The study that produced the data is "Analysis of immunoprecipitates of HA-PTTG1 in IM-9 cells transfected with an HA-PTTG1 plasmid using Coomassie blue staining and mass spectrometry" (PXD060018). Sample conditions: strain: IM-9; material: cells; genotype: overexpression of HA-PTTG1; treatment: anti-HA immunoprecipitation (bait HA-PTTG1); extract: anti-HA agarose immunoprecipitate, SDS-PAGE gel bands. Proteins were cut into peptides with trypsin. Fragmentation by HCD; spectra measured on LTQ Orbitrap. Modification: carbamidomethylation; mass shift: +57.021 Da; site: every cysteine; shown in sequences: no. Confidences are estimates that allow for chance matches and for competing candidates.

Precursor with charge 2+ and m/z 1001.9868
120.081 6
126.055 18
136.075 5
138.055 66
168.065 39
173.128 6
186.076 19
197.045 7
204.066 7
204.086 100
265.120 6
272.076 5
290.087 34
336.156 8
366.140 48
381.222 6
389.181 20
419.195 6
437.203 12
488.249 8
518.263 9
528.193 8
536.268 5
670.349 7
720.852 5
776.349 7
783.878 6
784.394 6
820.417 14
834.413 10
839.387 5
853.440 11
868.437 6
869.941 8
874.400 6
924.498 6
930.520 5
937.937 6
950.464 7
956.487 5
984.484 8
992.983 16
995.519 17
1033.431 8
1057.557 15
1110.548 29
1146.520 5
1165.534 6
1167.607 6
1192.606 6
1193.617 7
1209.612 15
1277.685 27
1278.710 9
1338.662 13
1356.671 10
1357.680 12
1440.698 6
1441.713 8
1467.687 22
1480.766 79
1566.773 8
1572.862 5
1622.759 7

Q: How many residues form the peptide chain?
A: Residue count: 18.

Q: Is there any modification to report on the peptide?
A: None.

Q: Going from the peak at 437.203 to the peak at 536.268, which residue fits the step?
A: A difference of 99.065 is observed; it matches valine (V), residue mass 99.068.

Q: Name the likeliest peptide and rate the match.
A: TYATVEEVDAAMNARPHK, very high

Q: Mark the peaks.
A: y3 at 381.22, y7 at 853.44, y8 at 924.50, y9 at 995.52, y10 at 1110.55, y11 at 1209.61, y12 at 1338.66, y13 at 1467.69, y14 at 1566.77, y14^2 at 783.88, y15^2 at 834.41, y16^2 at 869.94, b2 at 265.12, b3 at 336.16, b4 at 437.20, b5 at 536.27, b15 at 1622.76, y11-NH3 at 1192.61, b4-H2O at 419.20, b5-H2O at 518.26, b7-H2O at 776.35, p-H2O^2 at 992.98, immonium Y at 136.08, y11-NH3 isotope at 1193.62

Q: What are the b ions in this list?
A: b2, b3, b4, b5 and b15.

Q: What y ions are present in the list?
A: y3, y7, y8, y9, y10, y11, y12, y13, y14, y15 and y16.

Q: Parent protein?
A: Heterogeneous nuclear ribonucleoprotein A1 (HNRNPA1, P09651), residues 61 to 78; number of other genes with the same peptide: 1.